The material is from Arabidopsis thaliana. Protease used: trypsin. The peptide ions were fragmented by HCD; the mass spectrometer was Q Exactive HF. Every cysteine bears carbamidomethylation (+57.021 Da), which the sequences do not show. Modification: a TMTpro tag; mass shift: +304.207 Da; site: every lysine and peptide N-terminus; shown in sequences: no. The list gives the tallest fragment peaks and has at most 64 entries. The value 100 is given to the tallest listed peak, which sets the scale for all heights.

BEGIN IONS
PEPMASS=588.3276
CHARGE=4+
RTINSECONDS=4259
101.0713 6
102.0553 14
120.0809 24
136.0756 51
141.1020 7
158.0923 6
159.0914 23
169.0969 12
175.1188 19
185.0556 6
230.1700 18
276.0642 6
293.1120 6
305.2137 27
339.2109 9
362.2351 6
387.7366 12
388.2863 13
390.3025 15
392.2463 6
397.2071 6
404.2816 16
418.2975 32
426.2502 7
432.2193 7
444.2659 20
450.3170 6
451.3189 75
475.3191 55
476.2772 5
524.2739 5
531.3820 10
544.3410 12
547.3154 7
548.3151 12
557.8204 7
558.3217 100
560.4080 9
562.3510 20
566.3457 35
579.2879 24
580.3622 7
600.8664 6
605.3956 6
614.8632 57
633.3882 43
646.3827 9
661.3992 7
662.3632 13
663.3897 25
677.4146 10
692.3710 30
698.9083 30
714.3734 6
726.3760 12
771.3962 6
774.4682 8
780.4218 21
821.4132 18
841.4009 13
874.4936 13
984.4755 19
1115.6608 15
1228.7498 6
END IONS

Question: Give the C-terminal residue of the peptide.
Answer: K (lysine).

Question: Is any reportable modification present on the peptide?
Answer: The answer is no.

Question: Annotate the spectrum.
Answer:
y1: 451.32
y2: 566.35
y3: 726.38
y4: 841.40
b5 2+: 444.27
b7 2+: 558.32
b8 2+: 614.86
b9 2+: 663.39
b10 2+: 698.91
internal DLPA: 397.21
tag ion: 305.21

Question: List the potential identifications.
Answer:
1. RIPTDIDLPAIDCDK, very strong, 99%
Apparently also in the isolation window: IGSAM[Oxidation]YELFQER [z=3] - y1 175.12, y3 432.22, b2 475.32, b3 562.35, y4 579.29, b4 633.39, y5 692.37, b5 780.42, y6 821.41, y7 984.48